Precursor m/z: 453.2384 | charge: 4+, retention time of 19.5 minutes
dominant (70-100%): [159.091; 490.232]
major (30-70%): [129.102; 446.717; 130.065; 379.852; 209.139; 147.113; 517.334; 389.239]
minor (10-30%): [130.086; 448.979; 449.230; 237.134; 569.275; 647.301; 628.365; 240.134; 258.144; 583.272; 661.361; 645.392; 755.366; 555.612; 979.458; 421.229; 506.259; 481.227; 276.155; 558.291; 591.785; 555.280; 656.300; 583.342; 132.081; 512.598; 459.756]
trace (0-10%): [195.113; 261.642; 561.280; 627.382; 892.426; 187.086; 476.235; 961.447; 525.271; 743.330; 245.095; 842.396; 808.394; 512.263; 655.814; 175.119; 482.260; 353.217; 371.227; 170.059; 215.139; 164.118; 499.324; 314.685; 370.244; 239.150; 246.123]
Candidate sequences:
  HVERPASDSWQKLEK (99%)
Calculated mass: 1808.9169 Da
Precursor error: +4.2 ppm
Share of listed intensity explained: 69%
Source protein: Chromodomain-helicase-DNA-binding protein 6 (CHD6, Q8TD26)
Taxon: Homo sapiens
Precursor neutral mass: 1808.924 Da
Interpreted peaks: 147.113 [y1], 276.155 [y2], 389.239 [y3], 517.334 [y4], 645.392 [y5], 459.756 [y7^2+], 482.260 [y12^3+], 525.271 [y13^3+], 558.291 [y14^3+], 237.134 [b2], 261.642 [b4^2+], 892.426 [b8], 446.717 [b8^2+], 979.458 [b9], 490.232 [b9^2+], 583.272 [b10^2+], 647.301 [b11^2+], 512.263 [b13^3+], 555.280 [b14^3+], 129.102 [y1-18], 130.086 [y1-17], 258.144 [y2-18], 371.227 [y3-18], 499.324 [y4-18], 627.382 [y5-18], 628.365 [y5-17], 314.685 [y5-17^2+], 961.447 [b9-18], 481.227 [b9-18^2+], 209.139 [a2], 448.979 [precursor-17^4+], 370.244 [int QKL], 159.091 [immonium W], 449.230 [precursor-17^4+ iso1], 512.598 [b13^3+ iso1], 555.612 [b14^3+ iso1]

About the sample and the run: Sample source (organism): Homo sapiens. Sample details: strain: HEK293T; material: cells. Cleaved with trypsin. Fragmentation used: HCD.